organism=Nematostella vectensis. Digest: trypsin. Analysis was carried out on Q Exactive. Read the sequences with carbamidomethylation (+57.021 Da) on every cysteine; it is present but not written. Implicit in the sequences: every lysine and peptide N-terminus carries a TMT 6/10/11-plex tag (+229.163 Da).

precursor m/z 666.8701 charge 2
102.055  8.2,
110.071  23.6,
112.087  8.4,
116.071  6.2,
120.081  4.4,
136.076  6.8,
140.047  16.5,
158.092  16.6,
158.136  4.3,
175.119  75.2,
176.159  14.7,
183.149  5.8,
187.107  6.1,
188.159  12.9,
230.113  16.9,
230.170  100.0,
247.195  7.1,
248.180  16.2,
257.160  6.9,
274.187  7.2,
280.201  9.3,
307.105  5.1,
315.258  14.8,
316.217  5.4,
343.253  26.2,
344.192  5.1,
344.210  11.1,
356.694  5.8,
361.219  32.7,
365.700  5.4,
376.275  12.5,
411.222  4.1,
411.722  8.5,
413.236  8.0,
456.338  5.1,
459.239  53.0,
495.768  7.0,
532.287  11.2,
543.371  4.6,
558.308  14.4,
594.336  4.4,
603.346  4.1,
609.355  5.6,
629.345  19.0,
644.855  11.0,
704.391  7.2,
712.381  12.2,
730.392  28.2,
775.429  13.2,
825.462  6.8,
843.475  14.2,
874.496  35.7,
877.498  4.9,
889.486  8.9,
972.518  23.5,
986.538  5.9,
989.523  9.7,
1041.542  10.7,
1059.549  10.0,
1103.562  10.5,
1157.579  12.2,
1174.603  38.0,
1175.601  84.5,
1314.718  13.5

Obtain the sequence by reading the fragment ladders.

With m/z 666.8701 and charge 2+, the precursor has a neutral mass of 1331.726 Da.

The y ladder begins at 19.018 (water plus a proton) and is read from the C-terminus:
y1 175.119: +156.101 = R
y2 274.187: +99.068 = V
y3 361.219: +87.032 = S
y5 603.346: +242.127 = a gap that could be E + L/I
y6 704.391: +101.045 = T
y7 775.429: +71.038 = A
y8 874.496: +99.067 = V
y9 989.523: +115.027 = D
Mass difference, last y ion to MH+: 343.21 = N with the terminal +229.16

b series read N-terminus first; origin at a proton (1.007):
b1 344.210: +343.203 = N with the terminal +229.16
b2 459.239: +115.029 = D
b3 558.308: +99.069 = V
b4 629.345: +71.037 = A
b5 730.392: +101.047 = T
b6 843.475: +113.083 = L/I
b7 972.518: +129.043 = E
b8 1059.549: +87.031 = S
Difference between MH+ less water and the last b ion: 255.17 = a gap that could be R + V

Answer: the peptide is NDVATLESVR, with calculated mass 1331.725 Da. The masses do not tell L from I, so that choice is not read from the ladders.

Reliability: 99%
Annotation: {"y1": 175.119, "y2": 274.187, "y3": 361.219, "y5": 603.346, "y6": 704.391, "y7": 775.429, "y8": 874.496, "y9": 989.523, "b1": 344.210, "b2": 459.239, "b3": 558.308, "b4": 629.345, "b5": 730.392, "b6": 843.475, "b7": 972.518, "b8": 1059.549, "y1-NH3": 158.092, "y2-NH3": 257.160, "y3-NH3": 344.192, "b5-H2O": 712.381, "b6-H2O": 825.462, "b8-H2O": 1041.542, "a1": 316.217, "internal SV": 187.107, "imm(E)": 102.055, "imm(R-NH3)": 112.087, "cleaved tag": 230.170}